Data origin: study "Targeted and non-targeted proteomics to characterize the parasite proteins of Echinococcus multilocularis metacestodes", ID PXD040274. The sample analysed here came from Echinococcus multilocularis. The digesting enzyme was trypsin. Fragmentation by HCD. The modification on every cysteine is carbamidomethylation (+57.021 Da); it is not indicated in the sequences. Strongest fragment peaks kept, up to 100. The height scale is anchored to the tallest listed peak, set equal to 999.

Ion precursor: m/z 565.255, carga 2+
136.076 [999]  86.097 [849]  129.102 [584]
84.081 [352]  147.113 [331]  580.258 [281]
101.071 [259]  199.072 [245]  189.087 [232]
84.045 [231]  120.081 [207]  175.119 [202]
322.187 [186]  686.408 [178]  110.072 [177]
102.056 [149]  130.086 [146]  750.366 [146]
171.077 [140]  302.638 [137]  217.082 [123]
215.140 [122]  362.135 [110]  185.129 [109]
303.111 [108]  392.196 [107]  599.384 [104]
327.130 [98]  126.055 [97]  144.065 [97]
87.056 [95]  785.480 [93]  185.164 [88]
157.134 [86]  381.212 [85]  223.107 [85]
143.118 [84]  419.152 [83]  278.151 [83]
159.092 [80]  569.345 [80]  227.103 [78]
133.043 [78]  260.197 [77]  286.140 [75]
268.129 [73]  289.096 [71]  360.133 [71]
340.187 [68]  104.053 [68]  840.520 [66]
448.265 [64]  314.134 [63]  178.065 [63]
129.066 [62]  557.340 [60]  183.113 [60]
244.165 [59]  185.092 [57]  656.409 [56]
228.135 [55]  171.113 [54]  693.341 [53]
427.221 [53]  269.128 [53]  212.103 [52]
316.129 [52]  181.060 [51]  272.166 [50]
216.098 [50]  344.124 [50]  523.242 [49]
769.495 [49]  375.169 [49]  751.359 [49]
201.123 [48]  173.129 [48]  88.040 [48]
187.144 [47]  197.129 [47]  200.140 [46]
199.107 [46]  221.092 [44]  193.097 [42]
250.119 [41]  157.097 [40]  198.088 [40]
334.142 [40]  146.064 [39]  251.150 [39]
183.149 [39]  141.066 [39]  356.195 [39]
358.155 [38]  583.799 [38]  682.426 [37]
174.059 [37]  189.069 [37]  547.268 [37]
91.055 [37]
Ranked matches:
1) ESYGLGMNMK	99%
Modifications: none
Observed mass: 1128.495 Da
Order not shown by the fragments: E1-S2, G6-M7
Matched peaks: 147.113 is y_1 | 278.151 is y_2 | 392.196 is y_3 | 580.258 is y_5 | 693.341 is y_6 | 750.366 is y_7 | 217.082 is b_2 | 129.102 is y_1-H2O | 130.086 is y_1-NH3 | 375.169 is y_3-NH3 | 199.072 is b_2-H2O | 362.135 is b_3-H2O | 419.152 is b_4-H2O | 102.056 is a_1 | 189.087 is a_2 | 228.135 is internal GLG | 303.111 is internal GMN | 84.045 is Imm-E-H2O | 84.081 is Imm-K-NH3 | 86.097 is Imm-L/I | 87.056 is Imm-N | 104.053 is Imm-M | 136.076 is Imm-Y